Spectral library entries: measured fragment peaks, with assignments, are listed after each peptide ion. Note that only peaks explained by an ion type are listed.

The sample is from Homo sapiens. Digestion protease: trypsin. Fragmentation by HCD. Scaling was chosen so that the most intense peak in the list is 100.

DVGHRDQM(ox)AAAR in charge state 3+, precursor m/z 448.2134
<pre>
110.071 <9> = immonium H
112.087 <2> = immonium R-NH3
158.092 <3> = y1-NH3
167.093 <3> = internal GH-CO
175.119 <11> = y1
187.107 <84> = a2
195.087 <5> = internal GH
215.103 <7> = b2
229.129 <2> = y2-NH3
246.156 <3> = y2
317.193 <7> = y3
351.188 <2> = internal GHR
357.841 <5> = y9+++
376.848 <8> = y10+++
388.230 <11> = y4
404.688 <3> = b7++
409.871 <3> = y11+++
426.881 <4> = parent-CH4SO+++
435.730 <10> = y8-CH4SO++
466.215 <7> = internal GHRD
467.729 <6> = y8++
471.267 <5> = y5-CH4SO
478.206 <2> = b8++
504.259 <14> = y9-CH4SO++
532.770 <100> = y10-CH4SO++
536.259 <7> = y9++
555.762 <3> = y10-H2O++
556.259 <3> = y10-NH3++
564.769 <40> = y10++
599.325 <5> = y6-CH4SO
663.321 <2> = y6
714.353 <4> = y7-CH4SO
</pre>
ID confidence: confident

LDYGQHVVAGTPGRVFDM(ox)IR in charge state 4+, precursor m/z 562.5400
<pre>
101.072 <13> = immonium Q
110.072 <48> = immonium H
120.081 <18> = immonium F
136.076 <57> = immonium Y
175.119 <22> = y1
201.124 <40> = a2
209.140 <13> = internal HV-CO
229.119 <35> = b2
237.135 <8> = internal HV
251.103 <14> = internal DY-CO
279.097 <8> = internal DY
323.146 <12> = internal GQH
371.240 <27> = y3-CH4SO
422.214 <9> = internal GQHV
435.238 <15> = y3
486.209 <16> = internal YGQH
521.794 <8> = y9-CH4SO++
545.279 <13> = y9-NH3++
553.793 <16> = y9++
557.632 <21> = y15+++
557.967 <29> = y15+++ 13C
600.828 <10> = y11-CH4SO++
619.327 <19> = y17+++
632.827 <26> = y11++
636.346 <47> = y12-CH4SO++
668.345 <46> = y12++
673.680 <34> = y18+++
685.881 <75> = y13-CH4SO++
712.022 <33> = y19+++
717.880 <100> = y13++
735.415 <50> = y14-CH4SO++
767.414 <40> = y14++
803.943 <25> = y15-CH4SO++
835.943 <25> = y15++
</pre>
ID confidence: confident